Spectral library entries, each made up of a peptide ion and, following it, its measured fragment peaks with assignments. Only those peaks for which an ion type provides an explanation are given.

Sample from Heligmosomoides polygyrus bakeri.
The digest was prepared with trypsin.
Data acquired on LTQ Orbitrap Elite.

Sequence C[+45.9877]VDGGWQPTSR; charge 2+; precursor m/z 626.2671
mz[122.009]=0.05 a1+
mz[159.091]=0.07 imm. W
mz[221.077]=1.00 a2+
mz[230.077]=0.03 int(DGG)
mz[249.073]=0.22 b2+
mz[301.130]=0.01 int(GGW)
mz[364.104]=0.06 b3+
mz[421.122]=0.01 b4+
mz[443.226]=0.04 y4-NH3+
mz[450.150]=0.01 a5+
mz[460.252]=0.59 y4+
mz[478.143]=0.02 b5+
mz[571.282]=0.04 y5-NH3+
mz[588.309]=0.21 y5+
mz[636.228]=0.04 a6+
mz[664.223]=0.02 b6+
mz[774.386]=0.11 y6+
mz[792.283]=0.02 b7+
mz[831.413]=0.10 y7+
mz[888.434]=0.25 y8+
mz[985.446]=0.04 y9-H2O+
mz[1003.460]=0.65 y9+
P(correct): 99%